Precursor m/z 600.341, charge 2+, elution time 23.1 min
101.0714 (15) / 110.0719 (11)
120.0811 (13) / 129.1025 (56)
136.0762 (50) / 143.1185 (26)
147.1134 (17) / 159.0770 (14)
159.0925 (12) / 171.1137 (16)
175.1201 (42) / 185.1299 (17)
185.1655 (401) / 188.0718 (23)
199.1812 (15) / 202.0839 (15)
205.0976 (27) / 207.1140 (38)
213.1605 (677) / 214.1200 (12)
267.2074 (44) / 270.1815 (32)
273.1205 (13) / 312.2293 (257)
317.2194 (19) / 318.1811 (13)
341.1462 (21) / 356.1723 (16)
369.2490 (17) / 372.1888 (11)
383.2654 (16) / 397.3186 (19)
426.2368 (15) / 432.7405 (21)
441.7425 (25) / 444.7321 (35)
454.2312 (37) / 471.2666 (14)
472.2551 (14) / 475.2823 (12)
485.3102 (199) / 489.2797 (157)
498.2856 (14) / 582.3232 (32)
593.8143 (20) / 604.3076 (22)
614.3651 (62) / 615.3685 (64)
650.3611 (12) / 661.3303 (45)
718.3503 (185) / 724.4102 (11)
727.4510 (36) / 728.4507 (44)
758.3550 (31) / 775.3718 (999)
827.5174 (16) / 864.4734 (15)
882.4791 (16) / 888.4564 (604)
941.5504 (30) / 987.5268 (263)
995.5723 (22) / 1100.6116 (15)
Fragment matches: 143.1185 IG-28 internal | 171.1137 IG internal | 175.1201 y1 | 185.1655 a2 | 202.0839 GGS internal | 213.1605 b2 | 270.1815 VIG internal | 312.2293 b3 | 383.2654 LVIG internal | 444.7321 y10^2 | 471.2666 y5-18 | 472.2551 y5-17 | 489.2797 y5 | 604.3076 y6 | 661.3303 y7 | 718.3503 y8 | 775.3718 y9 | 888.4564 y10 | 987.5268 y11 | 1100.6116 y12
ID: VLVIGGGDGGSIR
P(correct): 0.99
Modified residues: none; Formula: C51H90N16O17; Matched intensity: 76%; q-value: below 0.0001; Neutral mass: 1198.667 Da

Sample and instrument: Material from Desulfofundulus sp. TPOSR was analysed. The digesting enzyme was trypsin. Spectra were acquired by HCD fragmentation; the instrument was Orbitrap Exploris 480.